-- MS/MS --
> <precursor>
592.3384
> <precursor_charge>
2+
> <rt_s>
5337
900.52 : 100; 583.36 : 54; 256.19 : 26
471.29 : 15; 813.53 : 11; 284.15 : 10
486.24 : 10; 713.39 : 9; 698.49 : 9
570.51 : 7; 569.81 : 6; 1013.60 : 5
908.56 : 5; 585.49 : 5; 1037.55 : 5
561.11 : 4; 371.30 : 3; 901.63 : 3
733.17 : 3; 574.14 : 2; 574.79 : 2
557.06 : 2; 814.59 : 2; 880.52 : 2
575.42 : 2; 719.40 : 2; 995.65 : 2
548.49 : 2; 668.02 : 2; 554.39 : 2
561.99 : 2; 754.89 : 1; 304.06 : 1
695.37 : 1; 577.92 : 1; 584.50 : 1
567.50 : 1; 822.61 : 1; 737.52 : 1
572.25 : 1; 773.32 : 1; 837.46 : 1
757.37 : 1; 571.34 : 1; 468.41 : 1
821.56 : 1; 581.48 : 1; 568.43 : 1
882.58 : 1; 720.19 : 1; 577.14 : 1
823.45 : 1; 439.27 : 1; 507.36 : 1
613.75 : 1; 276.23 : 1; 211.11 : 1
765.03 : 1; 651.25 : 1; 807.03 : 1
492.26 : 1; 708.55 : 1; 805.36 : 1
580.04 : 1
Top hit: [+57.0215]-ILSDLNPNIK
Confidence: 0.85
Mods: carbamidomethylation on the N-terminus
Share of listed intensity explained: 76%
Precursor neutral mass: 1182.662 Da
Stretches of unproven order: P7-I9
Marked peaks:
m/z 900.52: y8
m/z 583.36: parent-H2O²⁺
m/z 256.19: a2
m/z 471.29: y4
m/z 813.53: y7
m/z 284.15: b2
m/z 486.24: b4
m/z 713.39: b6
m/z 698.49: y6
m/z 1013.60: y9
m/z 585.49: y5
m/z 1037.55: b9
m/z 371.30: b3
m/z 901.63: y8 iso1
m/z 814.59: y7 iso1

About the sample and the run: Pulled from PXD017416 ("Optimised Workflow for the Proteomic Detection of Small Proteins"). The sample was obtained from Bacillus subtilis subsp. subtilis str. 168. Recorded for this sample: strain: 168 trp+; material: cells; extract: Lys-C digest; method: LTQ Orbitrap Elite, CID. Fragmented using CID. Fragment masses are of low resolution, good to about 0.5 m/z.